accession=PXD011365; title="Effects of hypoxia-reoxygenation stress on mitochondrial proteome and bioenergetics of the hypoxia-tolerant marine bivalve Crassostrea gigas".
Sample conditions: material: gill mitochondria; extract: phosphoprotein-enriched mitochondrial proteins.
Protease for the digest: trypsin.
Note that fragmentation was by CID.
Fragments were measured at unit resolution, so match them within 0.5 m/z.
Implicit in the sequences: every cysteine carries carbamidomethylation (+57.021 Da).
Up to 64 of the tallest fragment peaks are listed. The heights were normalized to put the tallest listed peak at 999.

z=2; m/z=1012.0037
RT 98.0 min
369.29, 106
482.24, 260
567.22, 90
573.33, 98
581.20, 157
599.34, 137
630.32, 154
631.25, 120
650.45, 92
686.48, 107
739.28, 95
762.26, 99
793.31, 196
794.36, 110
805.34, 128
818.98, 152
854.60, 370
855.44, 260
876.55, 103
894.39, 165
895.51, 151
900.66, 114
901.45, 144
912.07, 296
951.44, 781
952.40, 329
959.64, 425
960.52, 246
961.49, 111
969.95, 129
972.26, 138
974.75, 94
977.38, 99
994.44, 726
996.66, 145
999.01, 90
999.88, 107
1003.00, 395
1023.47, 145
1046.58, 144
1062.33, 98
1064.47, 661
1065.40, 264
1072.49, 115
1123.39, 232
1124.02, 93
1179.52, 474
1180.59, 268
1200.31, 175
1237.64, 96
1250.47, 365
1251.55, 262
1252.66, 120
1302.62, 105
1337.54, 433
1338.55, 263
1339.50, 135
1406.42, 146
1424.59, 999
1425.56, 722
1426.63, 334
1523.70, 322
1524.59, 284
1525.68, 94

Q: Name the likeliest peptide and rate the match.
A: SLDALVSSADLGTYGTHSTK 0.99

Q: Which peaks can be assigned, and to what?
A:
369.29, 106 unassigned
482.24, 260 b5-18
567.22, 90 unassigned
573.33, 98 y5
581.20, 157 b6-18 or y11-18^2
599.34, 137 b6
630.32, 154 y6
631.25, 120 unassigned
650.45, 92 unassigned
686.48, 107 unassigned
739.28, 95 unassigned
762.26, 99 y15^2
793.31, 196 y7
794.36, 110 y7+i
805.34, 128 unassigned
818.98, 152 y16^2
854.60, 370 y17^2
855.44, 260 unassigned
876.55, 103 unassigned
894.39, 165 y8
895.51, 151 unassigned
900.66, 114 unassigned
901.45, 144 unassigned
912.07, 296 y18^2
951.44, 781 y9
952.40, 329 y9+i
959.64, 425 unassigned
960.52, 246 unassigned
961.49, 111 unassigned
969.95, 129 unassigned
972.26, 138 unassigned
974.75, 94 unassigned
977.38, 99 unassigned
994.44, 726 unassigned
996.66, 145 unassigned
999.01, 90 unassigned
999.88, 107 unassigned
1003.00, 395 prec-18^2
1023.47, 145 unassigned
1046.58, 144 unassigned
1062.33, 98 unassigned
1064.47, 661 y10
1065.40, 264 y10+i
1072.49, 115 b11
1123.39, 232 unassigned
1124.02, 93 unassigned
1179.52, 474 y11
1180.59, 268 y11+i
1200.31, 175 unassigned
1237.64, 96 unassigned
1250.47, 365 y12
1251.55, 262 y12+i
1252.66, 120 unassigned
1302.62, 105 unassigned
1337.54, 433 y13
1338.55, 263 y13+i
1339.50, 135 unassigned
1406.42, 146 unassigned
1424.59, 999 y14
1425.56, 722 y14+i
1426.63, 334 unassigned
1523.70, 322 y15
1524.59, 284 y15+i
1525.68, 94 unassigned